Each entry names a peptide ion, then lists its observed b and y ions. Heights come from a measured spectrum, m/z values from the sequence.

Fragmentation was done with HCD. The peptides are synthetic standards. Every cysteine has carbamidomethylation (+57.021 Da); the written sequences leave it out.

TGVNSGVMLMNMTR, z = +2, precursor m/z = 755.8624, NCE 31
896.415; 100 <y7> | 1052.505; 66 <y9> | 1253.580; 54 <y11> | 1139.537; 51 <y10>
765.375; 40 <y6> | 652.291; 34 <y5> | 995.484; 27 <y8> | 521.250; 20 <y4>
159.076; 19 <b2> | 258.145; 16 <b3> | 175.119; 14 <y1> | 372.188; 8 <b4>
276.167; 6 <y2> | 407.207; 6 <y3> | 459.220; 4 <b5> | 1235.558; 4 <b12>
516.241; 4 <b6> | 615.310; 3 <b7> | 746.350; 2 <b8> | 1352.648; 2 <y12>
627.294; 1 <y11²⁺>

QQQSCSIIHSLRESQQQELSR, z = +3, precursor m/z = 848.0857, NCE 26
1143.566; 100 <y19²⁺> | 1079.537; 88 <y18²⁺> | 799.406; 73 <y13²⁺> | 956.006; 56 <y16²⁺>
855.948; 50 <y14²⁺> | 1036.021; 37 <y17²⁺> | 730.876; 30 <y12²⁺> | 257.124; 25 <b2>
912.490; 18 <y15²⁺> | 687.360; 8 <y11²⁺> | 630.818; 7 <y10²⁺> | 375.235; 6 <y3>
1104.528; 6 <y9> | 1207.596; 5 <y20²⁺> | 385.183; 4 <b3> | 504.278; 4 <y4>
888.453; 4 <y7> | 975.485; 4 <y8> | 175.119; 4 <y1> | 1082.505; 4 <b9>

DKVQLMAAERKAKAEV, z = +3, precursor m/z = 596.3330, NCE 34
244.129; 100 <b2> | 722.901; 82 <y13²⁺> | 343.198; 67 <b3> | 772.435; 59 <y14²⁺>
658.871; 52 <y12²⁺> | 602.329; 38 <y11²⁺> | 118.086; 21 <y1> | 1072.611; 18 <y10>
1203.651; 17 <y11> | 536.809; 16 <y10²⁺> | 446.261; 16 <y4> | 1001.574; 12 <y9>
715.381; 11 <b6> | 471.256; 8 <b4> | 501.291; 7 <y9²⁺> | 584.340; 7 <b5>
517.298; 5 <y5> | 801.494; 5 <y7> | 930.537; 5 <y8> | 401.251; 5 <y7²⁺>
1316.735; 4 <y12> | 735.417; 4 <b13²⁺> | 247.129; 4 <y2> | 645.393; 3 <y6>
318.166; 3 <y3> | 770.935; 3 <b14²⁺> | 835.456; 2 <b15²⁺> | 671.369; 2 <b12²⁺>

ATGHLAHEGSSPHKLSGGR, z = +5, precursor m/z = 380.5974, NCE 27
489.278; 100 <y5> | 376.194; 76 <y4> | 606.310; 35 <y12²⁺> | 617.373; 33 <y6>
541.789; 32 <y11²⁺> | 426.246; 31 <y8²⁺> | 511.602; 30 <y15³⁺> | 309.190; 24 <y6²⁺>
289.162; 24 <y3> | 450.229; 24 <y13³⁺> | 377.720; 24 <y7²⁺> | 576.296; 16 <y17³⁺>
473.908; 14 <y14³⁺> | 173.092; 11 <b2> | 754.432; 11 <y7> | 175.119; 8 <y1>

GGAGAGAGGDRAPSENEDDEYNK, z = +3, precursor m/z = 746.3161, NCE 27
962.401; 100 <y18²⁺> | 898.372; 69 <y16²⁺> | 933.890; 28 <y17²⁺> | 314.146; 24 <b5>
997.920; 19 <y19²⁺> | 1026.431; 17 <y20²⁺> | 243.109; 14 <b4> | 869.861; 12 <y15²⁺>
186.087; 9 <b3> | 371.167; 6 <b6> | 442.204; 5 <b7> | 553.262; 4 <y4>
670.268; 4 <y11²⁺> | 783.316; 4 <y6> | 261.156; 4 <y2> | 783.837; 4 <y13²⁺>
668.289; 4 <y5> | 841.350; 4 <y14²⁺> | 912.358; 2 <y7> | 147.113; 2 <y1>
499.226; 2 <b8> | 1339.528; 2 <y11> | 1061.949; 1 <y21²⁺> | 115.050; 1 <b2>
671.274; 1 <b10> | 988.896; 1 <b21²⁺> | 842.843; 1 <b19²⁺> | 705.786; 1 <y12²⁺>
907.365; 1 <b20²⁺> | 449.710; 1 <b12²⁺>

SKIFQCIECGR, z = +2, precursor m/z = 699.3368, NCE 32
1069.455; 100 <y8> | 216.134; 75 <b2> | 1182.539; 48 <y9> | 794.328; 47 <y6>
329.218; 45 <b3> | 922.387; 41 <y7> | 392.171; 18 <y3> | 521.214; 17 <y4>
634.298; 16 <y5> | 476.287; 10 <b4> | 655.821; 8 <y10²⁺> | 232.140; 6 <y2>
175.119; 5 <y1> | 604.345; 3 <b5> | 535.231; 3 <y8²⁺> | 764.376; 2 <b6>
461.697; 2 <y7²⁺> | 1006.503; 2 <b8> | 1166.533; 1 <b9> | 877.460; 1 <b7>
591.773; 1 <y9²⁺> | 397.668; 1 <y6²⁺> | 1223.555; 1 <b10>